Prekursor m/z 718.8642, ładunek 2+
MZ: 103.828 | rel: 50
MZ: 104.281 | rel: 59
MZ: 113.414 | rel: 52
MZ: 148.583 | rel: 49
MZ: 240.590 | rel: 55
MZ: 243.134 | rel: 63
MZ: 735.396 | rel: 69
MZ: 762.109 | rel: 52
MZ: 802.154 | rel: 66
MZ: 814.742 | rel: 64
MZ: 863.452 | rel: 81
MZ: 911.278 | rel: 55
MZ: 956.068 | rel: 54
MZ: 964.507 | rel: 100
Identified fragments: [(735.396, "y7"), (863.452, "y9"), (964.507, "y10"), (243.134, "b2")]
Candidate peptides:
  IETETGASTATISR: 0.90
Molecular formula: C58H101N17O25 | Theoretical neutral mass: 1435.7155 Da | Precursor mass error: -1.1 ppm | Cleavages seen: 4 of 13 | Protein match: Uncharacterized protein YerC (yerC, Q7BVT7) | Location: 62-75 | Residues whose order the peaks leave open: I1-E2, T3-E4, G6-A7, S8-R14

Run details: Species listed for the study: Escherichia coli and Bacillus subtilis subsp. subtilis 6051-HGW. Digestion: trypsin. Instrument: Q Exactive Plus, HCD.